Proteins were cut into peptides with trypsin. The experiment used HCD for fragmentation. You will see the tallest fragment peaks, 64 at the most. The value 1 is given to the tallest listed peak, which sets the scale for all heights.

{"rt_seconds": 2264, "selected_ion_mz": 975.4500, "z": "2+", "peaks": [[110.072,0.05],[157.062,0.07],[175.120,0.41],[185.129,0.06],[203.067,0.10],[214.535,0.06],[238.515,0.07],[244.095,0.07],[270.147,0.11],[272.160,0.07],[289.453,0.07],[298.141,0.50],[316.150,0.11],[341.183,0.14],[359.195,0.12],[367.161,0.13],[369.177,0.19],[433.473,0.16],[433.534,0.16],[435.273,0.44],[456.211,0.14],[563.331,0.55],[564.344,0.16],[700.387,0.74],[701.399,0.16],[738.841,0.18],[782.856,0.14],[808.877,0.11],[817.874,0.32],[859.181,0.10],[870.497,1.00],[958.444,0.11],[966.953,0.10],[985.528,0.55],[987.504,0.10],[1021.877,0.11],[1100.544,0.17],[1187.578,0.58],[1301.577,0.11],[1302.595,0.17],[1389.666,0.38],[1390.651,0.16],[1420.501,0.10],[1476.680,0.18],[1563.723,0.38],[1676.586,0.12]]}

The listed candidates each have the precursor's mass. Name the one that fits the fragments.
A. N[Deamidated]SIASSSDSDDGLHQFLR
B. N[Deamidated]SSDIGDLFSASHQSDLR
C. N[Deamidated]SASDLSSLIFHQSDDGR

Option A: N[Deamidated]SIASSSDSDDGLHQFLR.

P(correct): 99%
Peak annotations:
* 175.120 = y1
* 435.273 = y3
* 563.331 = y4
* 700.387 = y5
* 870.497 = y7
* 985.528 = y8
* 1100.544 = y9
* 1187.578 = y10
* 1302.595 = y11
* 1476.680 = y13
* 738.841 = y13^2
* 1563.723 = y14
* 817.874 = y15^2
* 203.067 = b2
* 316.150 = b3
* 808.877 = y15-H2O^2
* 298.141 = b3-H2O
* 369.177 = b4-H2O
* 456.211 = b5-H2O
* 185.129 = internal-IA
* 272.160 = internal-SIA
* 359.195 = internal-SIAS
* 110.072 = immonium H